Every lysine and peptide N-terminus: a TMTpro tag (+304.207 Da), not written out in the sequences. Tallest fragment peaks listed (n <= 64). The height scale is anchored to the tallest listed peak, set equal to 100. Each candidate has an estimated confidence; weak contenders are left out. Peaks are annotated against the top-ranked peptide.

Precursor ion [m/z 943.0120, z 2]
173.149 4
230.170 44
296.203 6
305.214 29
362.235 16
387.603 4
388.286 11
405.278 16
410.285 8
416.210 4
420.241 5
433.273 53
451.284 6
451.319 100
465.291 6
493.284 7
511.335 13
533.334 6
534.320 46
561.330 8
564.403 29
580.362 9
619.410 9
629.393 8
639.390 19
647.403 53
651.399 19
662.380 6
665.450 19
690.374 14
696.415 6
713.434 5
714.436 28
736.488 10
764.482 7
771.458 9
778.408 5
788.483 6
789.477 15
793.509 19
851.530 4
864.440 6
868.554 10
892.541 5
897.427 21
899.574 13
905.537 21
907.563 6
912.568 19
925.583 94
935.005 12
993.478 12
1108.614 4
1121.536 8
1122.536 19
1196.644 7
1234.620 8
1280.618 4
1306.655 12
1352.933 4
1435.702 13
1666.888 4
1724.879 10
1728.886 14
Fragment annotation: {"305.21": "tag ion", "405.28": "a1", "433.27": "b1", "451.32": "y1", "533.33": "a2", "561.33": "b2", "580.36": "y2", "651.40": "y3", "662.38": "a3", "690.37": "b3", "764.48": "y4", "864.44": "b5", "892.54": "y5", "993.48": "b6", "1108.61": "y7", "1121.54": "b7", "1234.62": "b8"}
Putative peptide: QQESSEQLAEK (99%)
Modifications: only the fixed ones; Molecular formula: C67[13C]14H135N17[15N]4O29; Monoisotopic mass: 1884.0086 Da; Share of listed intensity explained: 30%; Cleavages seen: 10 of 10; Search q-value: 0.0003; From protein: Supervillin (Svil, Q8K4L3); Protein positions: 1042-1052

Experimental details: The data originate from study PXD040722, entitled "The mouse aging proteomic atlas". Sample source (organism): Mus musculus. Conditions of this sample: strain: C57BL/6J; genotype: wild type; mixed in run: ages 6, 15, 24 and 30 months. The peptides come from proteins digested with trypsin. The spectra were recorded on Orbitrap Fusion Lumos.